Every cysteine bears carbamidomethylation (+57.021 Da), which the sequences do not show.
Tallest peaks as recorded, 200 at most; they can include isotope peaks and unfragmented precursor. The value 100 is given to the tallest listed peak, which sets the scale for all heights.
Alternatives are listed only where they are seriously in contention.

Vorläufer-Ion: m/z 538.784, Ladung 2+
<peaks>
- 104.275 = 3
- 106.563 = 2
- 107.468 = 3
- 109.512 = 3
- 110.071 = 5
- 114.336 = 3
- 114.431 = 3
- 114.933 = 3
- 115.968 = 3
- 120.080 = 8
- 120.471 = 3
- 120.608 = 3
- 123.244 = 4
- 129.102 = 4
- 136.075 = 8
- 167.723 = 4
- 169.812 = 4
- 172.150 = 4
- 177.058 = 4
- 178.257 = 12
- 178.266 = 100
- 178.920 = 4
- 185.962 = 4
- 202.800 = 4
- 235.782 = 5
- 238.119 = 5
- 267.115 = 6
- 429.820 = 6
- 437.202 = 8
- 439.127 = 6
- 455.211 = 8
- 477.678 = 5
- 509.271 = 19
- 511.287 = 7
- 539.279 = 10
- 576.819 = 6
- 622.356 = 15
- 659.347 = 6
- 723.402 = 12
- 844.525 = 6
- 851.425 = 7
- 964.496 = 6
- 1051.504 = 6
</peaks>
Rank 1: [-17.0265]-QELTLFQSK
Probability correct: 90%
Modified residues: cyclisation to pyroglutamate on the N-terminus | Theoretical neutral mass: 1075.5550 Da | Precursor neutral mass: 1075.553 Da | Order not shown by the fragments: Q1-L3, F6-K9
What each peak is:
  509.271 y(4)
  622.356 y(5)
  723.402 y(6)
  455.211 b(4)
  129.102 y(1)-H2O
  437.202 b(4)-H2O
  120.080 immonium F

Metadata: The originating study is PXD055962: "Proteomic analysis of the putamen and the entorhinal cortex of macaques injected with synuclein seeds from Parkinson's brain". Baboons were injected in the striatum with small or large alpha-synuclein proteopathic seeds purified from Parkinson's disease brains to study prion-like spreading in primates. Proteomics of the putamen (local) and entorhinal cortex (distant) was performed to assess temporal and spatial responses to seed injection. Sample conditions: organism: Papio (baboon). The peptides come from proteins digested with trypsin. Tandem mass spectra were obtained on Orbitrap Fusion Lumos by means of HCD fragmentation.